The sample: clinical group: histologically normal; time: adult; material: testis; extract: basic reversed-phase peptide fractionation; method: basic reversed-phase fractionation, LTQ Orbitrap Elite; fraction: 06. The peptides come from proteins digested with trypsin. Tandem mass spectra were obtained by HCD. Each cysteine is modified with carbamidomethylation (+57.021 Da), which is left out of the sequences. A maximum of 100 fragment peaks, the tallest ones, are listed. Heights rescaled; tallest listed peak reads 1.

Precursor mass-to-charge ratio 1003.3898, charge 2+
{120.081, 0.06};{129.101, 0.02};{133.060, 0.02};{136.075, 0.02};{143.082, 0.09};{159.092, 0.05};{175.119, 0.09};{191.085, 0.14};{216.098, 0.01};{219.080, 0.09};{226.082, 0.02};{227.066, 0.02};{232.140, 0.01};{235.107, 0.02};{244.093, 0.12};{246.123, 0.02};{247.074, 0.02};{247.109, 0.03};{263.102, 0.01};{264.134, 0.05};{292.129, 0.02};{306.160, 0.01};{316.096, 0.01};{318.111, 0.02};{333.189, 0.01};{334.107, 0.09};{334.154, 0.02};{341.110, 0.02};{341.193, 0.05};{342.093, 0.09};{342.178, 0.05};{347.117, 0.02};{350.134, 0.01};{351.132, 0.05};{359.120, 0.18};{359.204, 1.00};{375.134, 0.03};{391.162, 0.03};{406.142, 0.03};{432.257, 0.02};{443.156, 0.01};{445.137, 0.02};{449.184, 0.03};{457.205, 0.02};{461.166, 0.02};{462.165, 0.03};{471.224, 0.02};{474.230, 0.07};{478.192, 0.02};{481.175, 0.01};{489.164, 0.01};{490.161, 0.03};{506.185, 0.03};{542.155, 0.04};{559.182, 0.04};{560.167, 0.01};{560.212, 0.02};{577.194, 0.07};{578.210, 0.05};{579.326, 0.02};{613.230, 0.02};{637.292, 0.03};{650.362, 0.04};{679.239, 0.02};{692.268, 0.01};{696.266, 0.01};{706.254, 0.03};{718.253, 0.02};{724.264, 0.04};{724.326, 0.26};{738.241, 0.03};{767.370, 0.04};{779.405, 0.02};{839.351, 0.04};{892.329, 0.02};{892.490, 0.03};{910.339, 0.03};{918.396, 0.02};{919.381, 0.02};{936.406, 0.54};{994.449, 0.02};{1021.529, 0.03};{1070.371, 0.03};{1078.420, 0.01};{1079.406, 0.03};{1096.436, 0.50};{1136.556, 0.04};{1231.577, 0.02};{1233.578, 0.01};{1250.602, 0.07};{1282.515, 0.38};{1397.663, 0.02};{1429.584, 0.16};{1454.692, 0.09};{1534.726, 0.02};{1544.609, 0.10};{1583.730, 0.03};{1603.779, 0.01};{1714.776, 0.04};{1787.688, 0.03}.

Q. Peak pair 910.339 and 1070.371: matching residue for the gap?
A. Observed difference: 160.032. Matching residue: cysteine (C) with carbamidomethylation. Residue mass: 160.031.

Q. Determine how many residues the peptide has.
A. 16 residues.

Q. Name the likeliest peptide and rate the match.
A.
1) SMDQDFWCPDSYDPSR (prob. 99%)

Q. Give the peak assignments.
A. [(120.081, "immonium F"), (136.075, "immonium Y"), (159.092, "immonium W"), (175.119, "y1"), (191.085, "a2"), (216.098, "DQ-CO internal"), (219.080, "b2"), (235.107, "DF-CO internal"), (244.093, "DQ internal"), (247.074, "MD internal"), (263.102, "DF internal"), (306.160, "FW-CO internal"), (316.096, "b3-H2O"), (334.107, "b3"), (334.154, "FW internal"), (341.193, "y3-H2O"), (342.178, "y3-NH3"), (347.117, "WC internal"), (359.120, "DQD internal"), (359.204, "y3"), (375.134, "MDQ internal"), (391.162, "QDF internal"), (445.137, "b4-NH3"), (449.184, "DFW internal"), (457.205, "y4-NH3"), (462.165, "b4"), (474.230, "y4"), (490.161, "MDQD internal"), (506.185, "DQDF internal"), (559.182, "b5-H2O"), (560.167, "b5-NH3"), (577.194, "b5"), (578.210, "PDSYD internal"), (637.292, "y5"), (696.266, "a6"), (706.254, "b6-H2O"), (724.264, "b6"), (724.326, "y6"), (839.351, "y7"), (892.329, "b7-H2O"), (910.339, "b7"), (918.396, "y8-H2O"), (919.381, "y8-NH3"), (936.406, "y8"), (1070.371, "b8"), (1078.420, "y9-H2O"), (1079.406, "y9-NH3"), (1096.436, "y9"), (1282.515, "y10"), (1429.584, "y11"), (1544.609, "y12"), (1787.688, "y14")]
Apparently also in the isolation window: QYMEGFNDELEAFKER (2+, m/z 1003.45): b2 292.129, y3 432.257, y4 579.326, y5 650.362, y6 779.405, y7 892.490, y8 1021.529, y9 1136.556, y10 1250.602, y11 1397.663, y12 1454.692, y13 1583.730, y14 1714.776